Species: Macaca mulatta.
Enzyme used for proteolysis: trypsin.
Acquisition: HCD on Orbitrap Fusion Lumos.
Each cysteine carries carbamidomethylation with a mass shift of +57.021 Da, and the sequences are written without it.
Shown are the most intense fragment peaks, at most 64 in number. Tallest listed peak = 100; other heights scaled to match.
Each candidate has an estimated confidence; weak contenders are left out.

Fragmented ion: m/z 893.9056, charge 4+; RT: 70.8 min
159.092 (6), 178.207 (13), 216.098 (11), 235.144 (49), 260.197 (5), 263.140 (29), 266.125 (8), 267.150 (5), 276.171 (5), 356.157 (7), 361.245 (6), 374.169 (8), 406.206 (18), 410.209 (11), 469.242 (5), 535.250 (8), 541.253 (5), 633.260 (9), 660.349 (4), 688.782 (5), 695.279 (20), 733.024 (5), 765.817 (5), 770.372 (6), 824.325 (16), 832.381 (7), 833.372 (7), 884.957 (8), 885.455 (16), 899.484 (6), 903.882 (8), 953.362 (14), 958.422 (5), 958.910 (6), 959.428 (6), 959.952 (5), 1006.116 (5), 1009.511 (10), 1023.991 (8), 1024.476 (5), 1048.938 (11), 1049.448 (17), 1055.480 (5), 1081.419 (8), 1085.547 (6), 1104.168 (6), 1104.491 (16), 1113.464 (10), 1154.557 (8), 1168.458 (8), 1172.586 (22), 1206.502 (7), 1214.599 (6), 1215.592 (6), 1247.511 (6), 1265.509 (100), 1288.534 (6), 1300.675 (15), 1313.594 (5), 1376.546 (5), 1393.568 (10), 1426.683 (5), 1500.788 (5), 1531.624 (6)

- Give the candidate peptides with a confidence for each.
  VYFFKGKQYWEYQFQHQPSQEECEGSSR - 99%

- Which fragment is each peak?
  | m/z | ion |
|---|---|
| 159.092 | imm. W |
| 216.098 | int. SQ |
| 235.144 | a2 |
| 263.140 | b2 |
| 266.125 | int. QH |
| 276.171 | int. FK |
| 406.206 | y4 |
| 410.209 | b3 |
| 535.250 | y5 |
| 541.253 | int. QFQH |
| 633.260 | y11^2 |
| 695.279 | y6 |
| 765.817 | y13^2 |
| 824.325 | y7 |
| 953.362 | y8 |
| 1006.116 | y24^3 |
| 1048.938 | y17^2 |
| 1049.448 | y17^2 13C |
| 1081.419 | y9 |
| 1104.168 | y26^3 |
| 1104.491 | b26^3 |
| 1113.464 | y18^2 |
| 1154.557 | b17^2 |
| 1168.458 | y10 |
| 1206.502 | y19^2 |
| 1265.509 | y11 |
| 1376.546 | y12-17 |
| 1393.568 | y12 |

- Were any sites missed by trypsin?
  The number of missed sites is 2: after K5 and K7.

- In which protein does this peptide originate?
  Vitronectin (VTN, F6SSW9), residues 240 to 267.